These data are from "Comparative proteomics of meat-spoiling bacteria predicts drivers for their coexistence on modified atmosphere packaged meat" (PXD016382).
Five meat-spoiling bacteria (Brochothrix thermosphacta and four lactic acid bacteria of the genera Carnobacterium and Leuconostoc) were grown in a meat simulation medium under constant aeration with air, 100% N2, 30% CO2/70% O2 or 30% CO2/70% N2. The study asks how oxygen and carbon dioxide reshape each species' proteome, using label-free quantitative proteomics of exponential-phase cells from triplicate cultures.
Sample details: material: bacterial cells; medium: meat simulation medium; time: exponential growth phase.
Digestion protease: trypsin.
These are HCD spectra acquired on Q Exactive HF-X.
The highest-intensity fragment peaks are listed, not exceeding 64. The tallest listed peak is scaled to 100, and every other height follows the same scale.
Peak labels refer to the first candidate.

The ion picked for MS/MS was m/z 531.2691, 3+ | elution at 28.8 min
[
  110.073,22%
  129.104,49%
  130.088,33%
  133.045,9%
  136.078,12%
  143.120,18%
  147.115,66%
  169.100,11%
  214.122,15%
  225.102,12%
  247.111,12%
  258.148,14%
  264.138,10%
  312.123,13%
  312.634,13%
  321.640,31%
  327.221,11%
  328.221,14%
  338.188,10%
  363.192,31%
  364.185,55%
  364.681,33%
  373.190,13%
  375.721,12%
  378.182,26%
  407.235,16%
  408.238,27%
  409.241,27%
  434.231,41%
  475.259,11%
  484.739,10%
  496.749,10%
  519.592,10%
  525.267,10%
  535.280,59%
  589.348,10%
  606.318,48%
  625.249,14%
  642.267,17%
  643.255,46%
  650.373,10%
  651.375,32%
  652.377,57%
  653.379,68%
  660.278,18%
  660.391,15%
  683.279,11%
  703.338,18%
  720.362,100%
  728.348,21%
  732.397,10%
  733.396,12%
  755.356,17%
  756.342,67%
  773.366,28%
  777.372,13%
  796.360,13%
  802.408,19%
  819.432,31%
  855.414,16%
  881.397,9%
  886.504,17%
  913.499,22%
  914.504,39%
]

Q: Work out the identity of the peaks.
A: 147.115 y1; 363.192 y3; 434.231 y4; 535.280 y5; 606.318 y6; 720.362 y7; 819.432 y8; 660.278 b6; 773.366 b7; 129.104 y1-H2O; 130.088 y1-NH3; 258.148 y2-H2O; 703.338 y7-NH3; 802.408 y8-NH3; 914.504 y9-H2O; 642.267 b6-H2O; 643.255 b6-NH3; 321.640 b6-H2O++; 755.356 b7-H2O; 756.342 b7-NH3; 378.182 b7-H2O++; 855.414 b8-NH3; 484.739 b9-H2O++; 264.138 a2; 525.267 p-H2O+++; 214.122 int(VN); 225.102 int(SH); 110.073 imm. H; 136.078 imm. Y

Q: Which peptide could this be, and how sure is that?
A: QYSHSGIVNATASEK
Confidence: 0.99